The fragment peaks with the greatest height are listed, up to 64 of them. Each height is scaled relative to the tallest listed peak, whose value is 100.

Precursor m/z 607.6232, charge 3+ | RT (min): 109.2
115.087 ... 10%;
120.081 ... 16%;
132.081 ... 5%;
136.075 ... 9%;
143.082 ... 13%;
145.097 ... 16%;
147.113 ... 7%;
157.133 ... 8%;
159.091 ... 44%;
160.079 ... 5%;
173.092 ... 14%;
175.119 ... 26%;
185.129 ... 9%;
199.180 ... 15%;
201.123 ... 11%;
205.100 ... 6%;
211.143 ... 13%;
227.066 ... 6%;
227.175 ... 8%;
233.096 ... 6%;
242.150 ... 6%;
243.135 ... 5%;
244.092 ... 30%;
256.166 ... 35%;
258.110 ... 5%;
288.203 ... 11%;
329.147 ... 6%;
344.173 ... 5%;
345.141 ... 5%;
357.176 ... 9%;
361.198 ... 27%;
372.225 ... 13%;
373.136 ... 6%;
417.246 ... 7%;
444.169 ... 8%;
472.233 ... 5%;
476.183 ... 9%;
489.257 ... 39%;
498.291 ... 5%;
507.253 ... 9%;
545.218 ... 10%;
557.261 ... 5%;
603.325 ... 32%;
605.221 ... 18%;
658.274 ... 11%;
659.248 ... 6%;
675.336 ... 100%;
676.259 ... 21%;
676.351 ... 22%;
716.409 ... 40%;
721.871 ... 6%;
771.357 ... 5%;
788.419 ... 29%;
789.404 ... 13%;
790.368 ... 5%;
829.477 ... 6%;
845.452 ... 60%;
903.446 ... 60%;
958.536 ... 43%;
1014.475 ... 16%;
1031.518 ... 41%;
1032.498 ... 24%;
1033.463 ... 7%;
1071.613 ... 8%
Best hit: MTDQEAIQDLWQWR via the M+1 peak, moderate, 80%; alternatively MTDQEAIEDLWQWR, very low, 10%
Neutral mass: 1819.848 Da (M+1 peak)
Fragment annotation, assuming the first: internal-AI-CO = 157.133, imm. W = 159.091, y1 = 175.119, internal-AI = 185.129, a2 = 205.100, b2 = 233.096, internal-IQ = 242.150, internal-DQ = 244.092, internal-QE = 258.110, internal-QEA = 329.147, y2-NH3 = 344.173, internal-TDQ = 345.141, internal-IQD = 357.176, y2 = 361.198, internal-DQE = 373.136, internal-DQEA = 444.169, y3-NH3 = 472.233, b4 = 476.183, y3 = 489.257, y7-H2O(2+) = 507.253, b5 = 605.221, y4 = 675.336, b6 = 676.259, y5 = 788.419, y6 = 903.446, y7-NH3 = 1014.475

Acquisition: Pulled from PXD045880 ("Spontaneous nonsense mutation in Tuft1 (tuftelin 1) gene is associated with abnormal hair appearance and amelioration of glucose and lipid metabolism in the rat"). The sample originates from Rattus norvegicus. The sample: strain: BXH6 recombinant inbred; material: liver; genotype: wild type. The digestion used trypsin. Setup: Orbitrap Exploris 480, HCD.